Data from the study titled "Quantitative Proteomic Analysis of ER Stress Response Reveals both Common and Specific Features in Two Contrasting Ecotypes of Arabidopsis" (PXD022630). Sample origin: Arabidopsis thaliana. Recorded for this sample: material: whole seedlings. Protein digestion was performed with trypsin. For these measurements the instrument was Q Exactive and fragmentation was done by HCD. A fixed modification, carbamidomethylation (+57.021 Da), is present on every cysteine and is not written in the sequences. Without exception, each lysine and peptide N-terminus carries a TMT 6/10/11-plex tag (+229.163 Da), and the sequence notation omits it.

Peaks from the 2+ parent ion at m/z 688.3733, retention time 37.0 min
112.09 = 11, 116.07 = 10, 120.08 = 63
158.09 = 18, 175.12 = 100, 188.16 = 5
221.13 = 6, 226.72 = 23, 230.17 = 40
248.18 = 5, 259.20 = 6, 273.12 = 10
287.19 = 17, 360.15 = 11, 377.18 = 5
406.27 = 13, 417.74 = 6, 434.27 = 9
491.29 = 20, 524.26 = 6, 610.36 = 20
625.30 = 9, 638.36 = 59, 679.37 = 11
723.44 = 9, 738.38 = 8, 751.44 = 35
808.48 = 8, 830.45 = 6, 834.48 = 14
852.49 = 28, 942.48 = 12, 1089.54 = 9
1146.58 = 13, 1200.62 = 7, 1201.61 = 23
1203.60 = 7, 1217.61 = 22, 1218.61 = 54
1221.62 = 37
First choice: GFGFITFSDR (0.99)
Modified residues: only the fixed ones; Formula: C62[13C]4H95N14[15N]O17; Theoretical neutral mass: 1374.7135 Da; Precursor error: +13.5 ppm; Matched intensity: 73%; Backbone bonds with an ion: 8 of 9; Protein match: RZ-1c (AXX17_At5g03680, A0A178UK29); Residues: 49-58; Protein's organism: Arabidopsis thaliana; Precursor neutral mass: 1374.732 Da; Order not fixed by the main ion series: S8-D9
Fragment ions:
112.09 = 11 [Imm-R-NH3], 116.07 = 10 [?], 120.08 = 63 [Imm-F]
158.09 = 18 [y1-NH3], 175.12 = 100 [y1], 188.16 = 5 [?]
221.13 = 6 [?], 226.72 = 23 [?], 230.17 = 40 [whole tag]
248.18 = 5 [?], 259.20 = 6 [a1], 273.12 = 10 [y2-NH3]
287.19 = 17 [b1], 360.15 = 11 [y3-NH3], 377.18 = 5 [y3]
406.27 = 13 [a2], 417.74 = 6 [?], 434.27 = 9 [b2]
491.29 = 20 [b3], 524.26 = 6 [y4], 610.36 = 20 [a4]
625.30 = 9 [y5], 638.36 = 59 [b4], 679.37 = 11 [precursor-H2O^2]
723.44 = 9 [a5], 738.38 = 8 [y6], 751.44 = 35 [b5]
808.48 = 8 [?], 830.45 = 6 [?], 834.48 = 14 [b6-H2O]
852.49 = 28 [b6], 942.48 = 12 [y8], 1089.54 = 9 [y9]
1146.58 = 13 [?], 1200.62 = 7 [?], 1201.61 = 23 [b9]
1203.60 = 7 [?], 1217.61 = 22 [?], 1218.61 = 54 [?]
1221.62 = 37 [?]